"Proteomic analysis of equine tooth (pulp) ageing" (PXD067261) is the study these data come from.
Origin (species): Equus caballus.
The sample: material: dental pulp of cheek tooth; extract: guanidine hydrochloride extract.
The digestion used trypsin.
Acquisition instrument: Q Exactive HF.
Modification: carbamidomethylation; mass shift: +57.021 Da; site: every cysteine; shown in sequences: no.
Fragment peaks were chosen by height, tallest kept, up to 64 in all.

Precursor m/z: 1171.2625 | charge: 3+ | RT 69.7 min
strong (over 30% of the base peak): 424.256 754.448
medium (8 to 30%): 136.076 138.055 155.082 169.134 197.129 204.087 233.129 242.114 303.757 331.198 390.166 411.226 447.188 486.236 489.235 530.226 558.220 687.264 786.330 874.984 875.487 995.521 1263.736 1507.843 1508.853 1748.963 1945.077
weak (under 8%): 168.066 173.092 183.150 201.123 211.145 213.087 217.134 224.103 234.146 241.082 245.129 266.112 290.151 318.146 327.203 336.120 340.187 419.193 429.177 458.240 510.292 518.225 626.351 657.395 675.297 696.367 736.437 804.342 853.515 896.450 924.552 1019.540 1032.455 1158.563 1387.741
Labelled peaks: {"y2": 234.146, "y3": 331.198, "y6": 657.395, "y7": 754.448, "y8": 853.515, "y9": 924.552, "y12": 1263.736, "y14": 1507.843, "y17": 1748.963, "y17^2+": 874.984, "y19": 1945.077, "b7": 804.342, "b9": 1032.455, "y7-H2O": 736.437, "b2-H2O": 241.082, "b5-H2O": 558.220, "b6-H2O": 687.264, "b7-H2O": 786.330, "internal GP": 155.082, "internal VP-CO": 169.134, "internal PL-CO": 183.150, "internal VP": 197.129, "internal VT": 201.123, "internal PL": 211.145, "internal PF-CO": 217.134, "internal PGS-H2O": 224.103, "internal PGS": 242.114, "internal PF": 245.129, "internal GPY": 318.146, "internal PTK": 327.203, "internal YDG": 336.120, "internal PLE": 340.187, "internal PYE": 390.166, "internal PLEA": 411.226, "internal PPTK": 424.256, "internal EGPY": 447.188, "internal PGSPF": 486.236, "internal PYEV": 489.235, "internal PLEAV": 510.292, "immonium Y": 136.076, "y17^2+ iso1": 875.487, "y14 iso1": 1508.853}
Top candidate: EEGPYEVEVTYDGVPVPGSPFPLEAVPPTKPSK [0.90]
Molecular formula: C162H243N35O52
Calculated monoisotopic mass: 3510.7446 Da
Precursor mass error: +6.0 ppm
Bond coverage: 12 of 32
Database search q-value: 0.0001
Source protein: Filamin A (FLNA, F7BH02)
Position in protein: 1037-1069
Taxon: Equus caballus
Residues the ladder does not order: E1-V7, E8-V9, T10-V14, P15-V16, P17-S19, P20-F21, P22-E24, P28-K30, S32-K33